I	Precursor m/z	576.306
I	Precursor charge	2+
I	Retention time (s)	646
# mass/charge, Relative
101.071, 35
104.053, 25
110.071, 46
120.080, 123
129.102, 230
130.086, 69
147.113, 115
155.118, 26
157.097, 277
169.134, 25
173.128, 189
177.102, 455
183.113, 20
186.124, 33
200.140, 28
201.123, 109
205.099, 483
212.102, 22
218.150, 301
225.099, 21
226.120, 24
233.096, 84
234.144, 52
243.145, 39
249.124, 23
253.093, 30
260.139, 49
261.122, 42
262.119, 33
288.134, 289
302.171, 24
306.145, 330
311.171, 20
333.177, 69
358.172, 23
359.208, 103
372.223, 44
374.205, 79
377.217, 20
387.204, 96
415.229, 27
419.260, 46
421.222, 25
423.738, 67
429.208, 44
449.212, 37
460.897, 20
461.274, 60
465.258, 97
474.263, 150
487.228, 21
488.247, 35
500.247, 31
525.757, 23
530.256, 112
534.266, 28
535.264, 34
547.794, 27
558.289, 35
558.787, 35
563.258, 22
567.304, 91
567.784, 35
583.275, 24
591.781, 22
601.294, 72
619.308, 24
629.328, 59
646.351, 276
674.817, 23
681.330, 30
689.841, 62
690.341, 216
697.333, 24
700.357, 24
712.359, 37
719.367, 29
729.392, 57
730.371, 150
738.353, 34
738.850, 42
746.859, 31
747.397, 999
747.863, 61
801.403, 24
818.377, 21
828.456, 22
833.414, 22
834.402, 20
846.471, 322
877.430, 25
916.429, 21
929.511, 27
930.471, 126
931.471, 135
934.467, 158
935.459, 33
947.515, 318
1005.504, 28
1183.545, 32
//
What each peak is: 747.397 = y7, 205.099 = b2, 177.102 = a2, 306.145 = b3, 846.471 = y8, 947.515 = y9, 218.150 = y2, 288.134 = b3-H2O, 646.351 = y6, 129.102 = y1-H2O, 934.467 = b9, 474.263 = y9++, 730.371 = y7-NH3, 931.471 = y9-NH3 13C, 930.471 = y9-NH3, 120.080 = F immonium, 147.113 = y1, 201.123 = y2-NH3, 465.258 = y9-H2O++, 387.204 = b4-H2O, 567.304 = prec-H2O++, 374.205 = y7++, 333.177 = y3, 130.086 = y1-NH3, 423.738 = y8++, 461.274 = y4, 629.328 = y6-NH3, 729.392 = y7-H2O, 429.208 = int. ANKD, 243.145 = int. NK, 567.784 = prec-NH3++, 488.247 = b5-H2O, 558.289 = y5-NH3, 200.140 = y2-H2O, 1005.504 = b10, 929.511 = y9-H2O, 547.794 = y10++, 415.229 = y8-NH3++, 302.171 = int. TVT, 249.124 = int. FT, 358.172 = int. NKD, 828.456 = y8-H2O
Proposed sequence: GFTVTANKDAK, probability 99%
Modified residues: none | Intensity explained: 70% | Backbone bonds with an ion: 9 of 10 | Protein match: Peptidase M16 domain protein (Amuc_0576, B2UPD6) | Protein's organism: Akkermansia muciniphila

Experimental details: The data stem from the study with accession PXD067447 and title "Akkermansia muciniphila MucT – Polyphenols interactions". Taxonomy: Akkermansia muciniphila ATCC BAA-835. The protease used was trypsin. Fragmentation was carried out by HCD, with Orbitrap Exploris 480 as the instrument.